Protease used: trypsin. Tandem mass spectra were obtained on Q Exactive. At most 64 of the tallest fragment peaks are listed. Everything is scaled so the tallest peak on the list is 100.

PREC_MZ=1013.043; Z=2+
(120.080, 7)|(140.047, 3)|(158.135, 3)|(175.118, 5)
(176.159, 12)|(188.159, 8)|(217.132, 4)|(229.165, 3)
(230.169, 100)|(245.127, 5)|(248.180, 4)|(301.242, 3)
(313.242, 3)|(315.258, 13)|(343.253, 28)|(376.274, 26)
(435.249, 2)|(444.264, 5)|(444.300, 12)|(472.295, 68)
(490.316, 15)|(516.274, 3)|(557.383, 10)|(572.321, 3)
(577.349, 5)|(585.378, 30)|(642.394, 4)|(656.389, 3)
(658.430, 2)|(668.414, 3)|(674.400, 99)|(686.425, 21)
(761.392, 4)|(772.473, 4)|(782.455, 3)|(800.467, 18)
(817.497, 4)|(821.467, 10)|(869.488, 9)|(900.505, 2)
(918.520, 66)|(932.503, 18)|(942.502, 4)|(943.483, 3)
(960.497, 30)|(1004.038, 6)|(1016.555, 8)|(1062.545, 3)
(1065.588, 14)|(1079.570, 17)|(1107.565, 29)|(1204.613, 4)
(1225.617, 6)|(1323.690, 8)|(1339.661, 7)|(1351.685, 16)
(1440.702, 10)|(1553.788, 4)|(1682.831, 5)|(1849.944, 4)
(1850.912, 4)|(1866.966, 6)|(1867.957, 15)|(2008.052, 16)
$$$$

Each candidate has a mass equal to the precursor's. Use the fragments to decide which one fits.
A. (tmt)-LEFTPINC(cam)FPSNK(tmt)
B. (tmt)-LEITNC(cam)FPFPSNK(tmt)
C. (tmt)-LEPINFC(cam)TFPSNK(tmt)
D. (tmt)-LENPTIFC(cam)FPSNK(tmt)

It is B, (tmt)-LEITNC(cam)FPFPSNK(tmt).

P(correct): 99%
Identified fragments:
mz,ion
120.080,immonium F
217.132,int. FP-CO
230.169,tag ion
245.127,int. FP
315.258,a1
343.253,b1
376.274,y1
444.300,a2
472.295,b2
490.316,y2
557.383,a3
577.349,y3
585.378,b3
656.389,y4-H2O
658.430,a4
668.414,b4-H2O
674.400,y4
686.425,b4
772.473,a5
782.455,b5-H2O
800.467,b5
821.467,y5
900.505,y6-H2O
918.520,y6
932.503,a6
960.497,b6
1004.038,precursor-H2O²⁺
1065.588,y7
1079.570,a7
1107.565,b7
1204.613,b8
1225.617,y8
1323.690,a9
1339.661,y9
1351.685,b9
1440.702,y10
1553.788,y11
1682.831,y12